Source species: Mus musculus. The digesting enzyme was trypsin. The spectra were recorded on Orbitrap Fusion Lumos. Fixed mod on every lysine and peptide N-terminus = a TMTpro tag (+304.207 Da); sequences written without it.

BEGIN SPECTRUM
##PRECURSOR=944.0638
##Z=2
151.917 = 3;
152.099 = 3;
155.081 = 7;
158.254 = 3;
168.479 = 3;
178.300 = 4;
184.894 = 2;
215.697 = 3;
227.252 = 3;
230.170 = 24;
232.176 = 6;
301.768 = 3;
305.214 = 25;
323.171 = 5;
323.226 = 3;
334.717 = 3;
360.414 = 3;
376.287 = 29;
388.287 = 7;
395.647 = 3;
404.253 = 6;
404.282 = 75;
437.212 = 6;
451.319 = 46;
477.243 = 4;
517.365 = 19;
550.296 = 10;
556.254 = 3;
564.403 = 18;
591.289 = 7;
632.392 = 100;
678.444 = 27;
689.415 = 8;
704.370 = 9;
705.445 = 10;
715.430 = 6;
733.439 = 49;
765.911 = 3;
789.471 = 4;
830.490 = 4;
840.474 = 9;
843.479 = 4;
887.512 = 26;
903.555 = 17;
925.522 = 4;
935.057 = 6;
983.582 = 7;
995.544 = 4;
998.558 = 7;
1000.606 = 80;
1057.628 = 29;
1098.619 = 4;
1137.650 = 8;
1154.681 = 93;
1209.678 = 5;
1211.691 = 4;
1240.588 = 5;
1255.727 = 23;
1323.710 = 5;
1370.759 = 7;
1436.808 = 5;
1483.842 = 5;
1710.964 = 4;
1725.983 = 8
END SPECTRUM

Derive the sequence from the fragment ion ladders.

Precursor m/z = 944.0638, charge = 2+, neutral mass = 1886.113 Da.

y ladder as read from the C-terminus, with water plus a proton (19.018) as the base:
y1 451.319: +432.301 = K(+304.21)
y2 564.403: +113.084 = L/I
y3 678.444: +114.041 = N
y5 903.555: +225.111 = tentatively P + Q, order unknown
y6 1000.606: +97.051 = P
y7 1057.628: +57.022 = G
y8 1154.681: +97.053 = P
y9 1255.727: +101.046 = T
y10 1370.759: +115.032 = D
y11 1483.842: +113.083 = L/I
Last y -> MH+ (whole peptide): 403.28 = V with the terminal +304.21

b ions: N-terminus first, starting mass one proton (1.007):
b1 404.282: +403.275 = V with the terminal +304.21
b2 517.365: +113.083 = L/I
b3 632.392: +115.027 = D
b4 733.439: +101.047 = T
b5 830.490: +97.051 = P
b6 887.512: +57.022 = G
b? 1209.678: +322.166 = a stretch that the mass alone does not identify
b? 1323.710: +114.032 = N
b? 1436.808: +113.098 = L/I
Taking water and the last b ion from MH+ leaves 432.30 = K(+304.21)

Combined: VLDTPGP{225.111}NLK. These steps give only the mass of each gap. Leu and Ile weigh the same, so both are written L.

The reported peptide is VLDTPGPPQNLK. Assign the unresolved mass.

PQ accounts for the 225.111 gap (calc. 225.111).
Calculated mass 1886.112 Da; observed 1886.113 Da.

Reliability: 0.99
Ions assigned: 632.392: b3, 1154.681: y8, 1000.606: y6, 404.282: b1, 733.439: b4, 451.319: y1, 376.287: a1, 1057.628: y7, 678.444: y3, 887.512: b6, 305.214: whole tag, 1255.727: y9, 517.365: b2, 564.403: y2, 903.555: y5, 550.296: int PPQNL, 705.445: a4, 1137.650: y8-NH3, 1370.759: y10, 155.081: int PG, 983.582: y6-NH3, 591.289: int PGPPQN, 935.057: p-H2O^2, 437.212: int PPQN, 715.430: b4-H2O, 323.171: int PPQ, 1436.808: b11, 1323.710: b10, 1483.842: y11, 1209.678: b9, 830.490: b5, 789.471: y4-NH3, 477.243: int PGPPQ